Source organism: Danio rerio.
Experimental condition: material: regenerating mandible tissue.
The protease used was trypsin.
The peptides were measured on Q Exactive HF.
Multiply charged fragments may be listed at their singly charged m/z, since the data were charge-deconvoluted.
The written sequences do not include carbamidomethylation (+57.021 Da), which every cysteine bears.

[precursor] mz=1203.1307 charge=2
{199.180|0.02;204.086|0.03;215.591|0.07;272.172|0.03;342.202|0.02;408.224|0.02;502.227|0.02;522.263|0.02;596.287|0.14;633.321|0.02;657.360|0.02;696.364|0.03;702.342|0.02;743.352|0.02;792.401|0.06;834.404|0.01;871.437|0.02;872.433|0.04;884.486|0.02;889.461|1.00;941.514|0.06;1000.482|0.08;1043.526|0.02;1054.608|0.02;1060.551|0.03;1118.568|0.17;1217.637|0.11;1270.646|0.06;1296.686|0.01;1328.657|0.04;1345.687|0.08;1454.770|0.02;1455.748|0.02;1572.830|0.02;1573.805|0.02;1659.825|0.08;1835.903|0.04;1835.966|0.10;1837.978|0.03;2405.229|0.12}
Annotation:
408.224 y3 +NFK
596.287 y5 +GM
792.401 y7 +PV
889.461 y8 +P
1118.568 y10 +TQ
1217.637 y11 +V
1345.687 y12 +Q
1572.830 y14 +NL
1659.825 y15 +S
342.202 b3 +LLD
633.321 b6 +FGS
1060.551 b10
872.433 y8-NH3
1000.482 y9-NH3
1328.657 y12-NH3
1043.526 b10-NH3
1270.646 b12-NH3
199.180 a2
Possible sequences:
- LLDFGSLSNLQVTQPPVGMNFK (0.99)
Modified residues: none | Chemical formula: C109H173N27O32S | Explained intensity: 73% | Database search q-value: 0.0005 | Stretches of unproven order: L1-D3, F4-S6, N9-L10, T13-Q14, P16-V17, G18-M19, N20-K22